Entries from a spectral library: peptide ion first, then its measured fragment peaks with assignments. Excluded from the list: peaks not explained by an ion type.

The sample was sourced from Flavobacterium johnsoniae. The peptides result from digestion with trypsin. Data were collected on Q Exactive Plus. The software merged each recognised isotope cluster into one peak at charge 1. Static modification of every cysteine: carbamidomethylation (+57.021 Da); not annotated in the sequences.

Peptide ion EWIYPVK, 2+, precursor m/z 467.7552
86.097:999 = imm. L/I
343.233:698 = y3
506.298:418 = y4
147.113:243 = y1
136.076:203 = imm. Y
129.102:154 = y1-H2O
197.129:139 = internal PV
619.373:123 = y5
72.081:118 = imm. V
84.081:115 = imm. K-NH3
411.202:112 = b3-H2O
169.133:103 = internal PV-CO
70.066:98 = imm. P
298.117:84 = b2-H2O
130.086:73 = y1-NH3
102.055:69 = a1
246.181:67 = y2
84.045:65 = imm. E-H2O
288.134:65 = a2
488.287:33 = y4-H2O
261.123:28 = internal YP
360.193:23 = internal YPV
316.127:22 = b2
Confidence in the match: firm, 99%